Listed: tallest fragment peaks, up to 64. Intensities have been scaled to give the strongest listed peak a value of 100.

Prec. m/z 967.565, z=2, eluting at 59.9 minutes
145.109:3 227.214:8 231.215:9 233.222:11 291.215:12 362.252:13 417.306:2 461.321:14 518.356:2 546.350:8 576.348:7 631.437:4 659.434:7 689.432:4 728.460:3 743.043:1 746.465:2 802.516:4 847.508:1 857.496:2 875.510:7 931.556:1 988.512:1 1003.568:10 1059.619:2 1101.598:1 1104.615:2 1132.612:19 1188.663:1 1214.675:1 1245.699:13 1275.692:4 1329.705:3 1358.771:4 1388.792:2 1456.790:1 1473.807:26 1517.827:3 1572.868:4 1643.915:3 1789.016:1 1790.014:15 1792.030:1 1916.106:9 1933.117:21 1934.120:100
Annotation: intact tag 145.109, y1 291.215, y2 362.252, b1 417.306, y3 461.321, a2 518.356, b2 546.350, y4 576.348, a3 631.437, b3 659.434, y5 689.432, b4-H2O 728.460, b4 746.465, y6 802.516, a5 847.508, b5-H2O 857.496, b5 875.510, y7 931.556, b6 1003.568, y8 1059.619, a7 1104.615, b7 1132.612, y9 1188.663, b8 1245.699, y10 1275.692, b9 1358.771, b10-NH3 1456.790, b10 1473.807, y12 1517.827, b11 1572.868, b12 1643.915, precursor 1934.120
Sequence: (+144.10)-K(+144.10)EISEQELLDVAK(+144.10), 0.99
Calculated monoisotopic mass: 1933.1097 Da
Bonds covered: 12 of 12
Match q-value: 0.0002
Species: Neisseria gonorrhoeae
Neutral mass: 1933.115 Da

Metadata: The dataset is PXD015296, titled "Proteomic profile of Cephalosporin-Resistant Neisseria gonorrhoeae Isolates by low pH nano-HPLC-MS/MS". The sample was prepared from Neisseria gonorrhoeae. Proteolysis: trypsin. Acquisition was done on Q Exactive.